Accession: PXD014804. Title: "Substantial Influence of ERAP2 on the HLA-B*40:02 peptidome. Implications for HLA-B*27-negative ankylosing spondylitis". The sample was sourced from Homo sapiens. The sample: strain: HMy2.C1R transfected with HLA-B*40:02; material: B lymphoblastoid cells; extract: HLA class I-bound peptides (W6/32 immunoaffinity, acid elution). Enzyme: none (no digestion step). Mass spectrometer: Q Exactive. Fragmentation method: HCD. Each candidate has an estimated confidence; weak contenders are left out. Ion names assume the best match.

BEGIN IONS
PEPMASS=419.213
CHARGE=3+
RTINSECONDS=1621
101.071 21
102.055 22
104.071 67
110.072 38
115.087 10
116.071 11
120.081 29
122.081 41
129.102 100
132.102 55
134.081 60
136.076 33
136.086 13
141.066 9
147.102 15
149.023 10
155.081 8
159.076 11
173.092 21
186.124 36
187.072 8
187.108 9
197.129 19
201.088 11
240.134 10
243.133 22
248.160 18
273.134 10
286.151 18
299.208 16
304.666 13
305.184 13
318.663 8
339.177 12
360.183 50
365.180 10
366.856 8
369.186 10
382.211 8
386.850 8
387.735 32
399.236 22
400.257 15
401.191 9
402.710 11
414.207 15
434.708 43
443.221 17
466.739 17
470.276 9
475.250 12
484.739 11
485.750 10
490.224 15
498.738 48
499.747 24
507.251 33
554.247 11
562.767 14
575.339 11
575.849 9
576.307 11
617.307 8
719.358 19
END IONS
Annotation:
132.102  y1
286.151  b2
399.236  b3
470.276  b4
617.307  b5
434.708  b7²⁺
498.738  b8²⁺
562.767  b9²⁺
243.133  y2-NH3
382.211  b3-NH3
490.224  b8-NH3²⁺
554.247  b9-NH3²⁺
101.071  Q immonium
102.055  E immonium
110.072  H immonium
Rank 1: REIAM(+15.99)HNQQL
ID confidence: 0.99
Modified residues: oxidation on M5 | Matched intensity: 27% | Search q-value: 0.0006 | Precursor neutral mass: 1254.617 Da | Order taken from the database: R1-E2, H6-N7